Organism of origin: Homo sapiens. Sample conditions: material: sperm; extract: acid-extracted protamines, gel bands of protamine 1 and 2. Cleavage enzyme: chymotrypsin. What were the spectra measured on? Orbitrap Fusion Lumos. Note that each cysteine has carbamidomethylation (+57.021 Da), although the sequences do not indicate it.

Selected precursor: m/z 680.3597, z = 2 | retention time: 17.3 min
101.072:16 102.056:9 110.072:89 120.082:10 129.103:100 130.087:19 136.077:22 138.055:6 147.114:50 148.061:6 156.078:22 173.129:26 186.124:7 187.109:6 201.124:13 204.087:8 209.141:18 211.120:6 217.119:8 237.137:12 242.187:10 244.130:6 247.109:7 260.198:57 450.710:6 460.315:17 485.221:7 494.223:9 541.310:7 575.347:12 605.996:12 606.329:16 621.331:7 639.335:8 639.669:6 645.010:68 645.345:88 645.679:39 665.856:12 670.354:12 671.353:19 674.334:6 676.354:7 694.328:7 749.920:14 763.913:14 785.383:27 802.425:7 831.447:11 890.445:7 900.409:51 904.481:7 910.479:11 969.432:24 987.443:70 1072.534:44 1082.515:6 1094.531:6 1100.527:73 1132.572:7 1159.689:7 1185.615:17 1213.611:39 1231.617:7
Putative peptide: ARELAEDDSILK
Est. probability: 99%
Mods: none
Chemical formula: C57H98N16O22
Calculated monoisotopic mass: 1358.7042 Da
Mass error: +0.5 ppm
Share of listed intensity explained: 52%
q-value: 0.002
Source protein: ATP synthase F(0) complex subunit e, mitochondrial (ATP5ME, P56385)
Precursor neutral mass: 1358.705 Da
Specificity: one end was not made by the enzyme
Order not fixed by the main ion series: A1-R2, E3-L4
Ions assigned:
mz,ion
102.056,Imm-E
129.103,y(1)-H2O
130.087,y(1)-NH3
147.114,y(1)
211.120,b(2)-NH3
242.187,y(2)-H2O
260.198,y(2)
450.710,b(8)++
460.315,y(4)
485.221,b(9)-H2O++
494.223,b(9)++
541.310,b(5)
575.347,y(5)
670.354,b(6)
671.353,parent-H2O++
785.383,b(7)
890.445,y(8)
900.409,b(8)
969.432,b(9)-H2O
987.443,b(9)
1072.534,a(10)
1082.515,b(10)-H2O
1100.527,b(10)
1132.572,y(10)
1185.615,a(11)
1213.611,b(11)